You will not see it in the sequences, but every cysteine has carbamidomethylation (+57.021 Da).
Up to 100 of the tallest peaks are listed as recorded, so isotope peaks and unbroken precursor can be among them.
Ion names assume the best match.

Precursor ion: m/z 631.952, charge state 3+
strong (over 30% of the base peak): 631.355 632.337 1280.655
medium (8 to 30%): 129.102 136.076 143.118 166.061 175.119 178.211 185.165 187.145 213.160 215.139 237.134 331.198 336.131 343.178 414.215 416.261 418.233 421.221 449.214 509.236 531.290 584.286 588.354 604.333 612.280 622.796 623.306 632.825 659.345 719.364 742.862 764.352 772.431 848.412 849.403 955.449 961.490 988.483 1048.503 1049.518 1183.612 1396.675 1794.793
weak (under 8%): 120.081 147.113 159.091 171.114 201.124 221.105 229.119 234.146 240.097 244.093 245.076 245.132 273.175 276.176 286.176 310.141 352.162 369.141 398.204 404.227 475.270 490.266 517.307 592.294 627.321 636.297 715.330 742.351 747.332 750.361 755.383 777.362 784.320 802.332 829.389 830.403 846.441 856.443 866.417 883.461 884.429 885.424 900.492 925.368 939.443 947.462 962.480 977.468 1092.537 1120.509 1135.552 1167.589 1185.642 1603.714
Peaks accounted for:
  147.11 y(1)
  234.15 y(2)
  331.20 y(3)
  418.23 y(4)
  517.31 y(5)
  604.33 y(6)
  719.36 y(7)
  848.41 y(8)
  961.49 y(9)
  1092.54 y(10)
  171.11 b(2)
  802.33 b(9)
  129.10 y(1)-H2O
  830.40 y(8)-H2O
  784.32 b(9)-H2O
  143.12 a(2)
Interpretation: GIDGDEGSAMLEDSVSPSK
Probability: 0.99
Modifications: none | Elemental formula: C76H124N20O34S | Bonds covered: 11 of 18 | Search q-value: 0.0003 | Protein's organism: Trichoplusia ni | Observed mass: 1892.834 Da | Stretches of unproven order: G1-I2, D3-A9

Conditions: Species in the dataset: Spodoptera frugiperda and Trichoplusia ni. Sample details: strain: High Five; material: cells; extract: tryptic peptides, high pH reversed-phase prefractionated; method: MaxQuant Andromeda peak list, HCD FTMS. Protease used: trypsin. Multiply charged fragments may be listed at their singly charged m/z, since the data were charge-deconvoluted.